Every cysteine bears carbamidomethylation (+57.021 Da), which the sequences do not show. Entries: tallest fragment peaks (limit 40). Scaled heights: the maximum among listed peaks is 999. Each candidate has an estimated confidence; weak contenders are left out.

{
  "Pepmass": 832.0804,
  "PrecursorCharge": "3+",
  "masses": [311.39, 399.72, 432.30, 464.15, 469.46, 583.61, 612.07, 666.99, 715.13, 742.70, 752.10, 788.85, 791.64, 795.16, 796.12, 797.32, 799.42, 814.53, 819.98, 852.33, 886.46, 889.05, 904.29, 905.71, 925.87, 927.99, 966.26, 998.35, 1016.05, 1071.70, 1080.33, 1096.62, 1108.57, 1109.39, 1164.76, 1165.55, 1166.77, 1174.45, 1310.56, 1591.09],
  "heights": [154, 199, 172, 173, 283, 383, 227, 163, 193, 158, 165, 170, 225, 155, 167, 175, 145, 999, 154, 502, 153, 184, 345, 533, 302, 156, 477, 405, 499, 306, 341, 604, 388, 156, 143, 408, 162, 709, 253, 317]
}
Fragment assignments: 464.15 -> y4, 791.64 -> y7 +EVV, 904.29 -> y8 +L, 1310.56 -> y11 +YNE, 819.98 -> y14²⁺ +NTL, 998.35 -> y18²⁺, 799.42 -> b8, 1071.70 -> b11 +GNT, 1591.09 -> b15, 796.12 -> b15²⁺, 852.33 -> b16²⁺ +L, 1016.05 -> b19²⁺ +EVV, 1174.45 -> b22²⁺ or y22-H2O²⁺
Shortlist:
1. EGVITIADGNTLYNELEVVEGMK (confidence 0.90)
Precursor mass error: -4.6 ppm
Matched intensity: 36%
Bonds covered: 8 of 22

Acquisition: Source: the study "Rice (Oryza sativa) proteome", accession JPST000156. The biological source of the sample is Oryza sativa. Shotgun proteogenomics of undifferentiated cultured rice cells to build a proteome database that maps peptides to the rice genome and finds novel gene features. Tryptic digests were analysed unfractionated or after strong cation exchange or isoelectric focusing fractionation. Recorded for this sample: material: undifferentiated cultured cells; extract: tryptic digest; fraction: IEF fraction 1. The protein sample was treated with trypsin for digestion. Instrument for these spectra: LTQ Orbitrap. Fragment m/z values are accurate only to about 0.5.